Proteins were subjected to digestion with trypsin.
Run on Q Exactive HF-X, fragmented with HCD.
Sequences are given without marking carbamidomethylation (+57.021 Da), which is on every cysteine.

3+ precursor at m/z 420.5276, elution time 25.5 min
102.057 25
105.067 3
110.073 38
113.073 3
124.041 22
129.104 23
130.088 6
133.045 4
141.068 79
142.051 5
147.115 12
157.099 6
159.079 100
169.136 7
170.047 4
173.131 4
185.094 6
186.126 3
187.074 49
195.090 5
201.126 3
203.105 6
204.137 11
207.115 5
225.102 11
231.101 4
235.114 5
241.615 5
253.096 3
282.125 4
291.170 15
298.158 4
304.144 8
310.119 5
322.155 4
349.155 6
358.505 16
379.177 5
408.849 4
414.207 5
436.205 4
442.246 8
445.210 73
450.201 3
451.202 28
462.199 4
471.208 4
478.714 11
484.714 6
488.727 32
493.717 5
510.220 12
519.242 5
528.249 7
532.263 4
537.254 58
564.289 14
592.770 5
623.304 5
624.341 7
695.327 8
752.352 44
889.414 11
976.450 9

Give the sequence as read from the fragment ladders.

A neutral mass of 1258.561 Da follows from the precursor at m/z 420.5276 with charge 3+.

Starting from water plus a proton (19.018), the y series reads from the C-terminus:
y1 147.115: +128.097 = K
y2 204.137: +57.022 = G
y3 291.170: +87.033 = S
y4 451.202: +160.032 = C(+57.02)
y5 564.289: +113.087 = L/I
y6 695.327: +131.038 = M
y7 752.352: +57.025 = G
y8 889.414: +137.062 = H
y9 976.450: +87.036 = S
Last y ion to whole peptide (MH+): 283.12 = possibly P + W

Putting the steps together: <283.12>SHGMLCSGK. This is not a full sequence. L stands for leucine or isoleucine, which have the same mass.

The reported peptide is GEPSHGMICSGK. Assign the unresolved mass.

GEP weighs 283.117, for the gap of 283.12.
The peptide's calculated mass is 1258.543 Da.

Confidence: 99%
Identified fragments:
102.057,immonium E
110.073,immonium H
129.104,y1-H2O
130.088,y1-NH3
133.045,immonium C(cam)
147.115,y1
157.099,internal PS-CO
159.079,a2
185.094,internal PS
186.126,y2-H2O
187.074,b2
195.090,internal HG
204.137,y2
225.102,internal SH
282.125,internal SHG
291.170,y3
304.144,internal PSH-H2O
322.155,internal PSH
358.505,y10 3+
379.177,internal PSHG
436.205,y8-H2O 2+
445.210,y8 2+
451.202,y4
488.727,y9 2+
510.220,internal PSHGM
528.249,y10-H2O 2+
537.254,y10 2+
564.289,y5
592.770,y11-H2O 2+
623.304,internal PSHGMI
695.327,y6
752.352,y7
889.414,y8
976.450,y9